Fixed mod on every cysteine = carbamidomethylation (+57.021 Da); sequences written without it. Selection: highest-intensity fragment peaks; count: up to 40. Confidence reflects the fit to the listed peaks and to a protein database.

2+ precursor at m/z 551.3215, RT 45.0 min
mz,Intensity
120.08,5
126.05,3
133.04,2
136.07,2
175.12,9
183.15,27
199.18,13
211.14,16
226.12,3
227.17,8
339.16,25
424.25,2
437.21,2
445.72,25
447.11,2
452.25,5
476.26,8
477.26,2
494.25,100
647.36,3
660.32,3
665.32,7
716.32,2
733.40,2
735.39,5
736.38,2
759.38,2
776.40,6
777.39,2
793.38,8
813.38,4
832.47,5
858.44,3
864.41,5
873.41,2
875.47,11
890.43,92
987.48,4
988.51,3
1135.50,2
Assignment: IIVEK(+43.01)PFGR 0.75; or other 0.25
Precursor neutral mass: 1100.628 Da
Ions assigned: 120.08 -> imm. F, 175.12 -> y1, 199.18 -> a2, 227.17 -> b2, 476.26 -> y4, 647.36 -> y5, 759.38 -> y6-NH3, 776.40 -> y6, 858.44 -> y7-NH3, 875.47 -> y7

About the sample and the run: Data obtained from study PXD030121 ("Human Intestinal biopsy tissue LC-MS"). The sample was obtained from Homo sapiens. The sample: material: colon biopsy tissue; clinical group: severe ulcerative colitis; treatment: none (no infliximab history). The sample was digested using trypsin. Instrument: Orbitrap Exploris 480, HCD.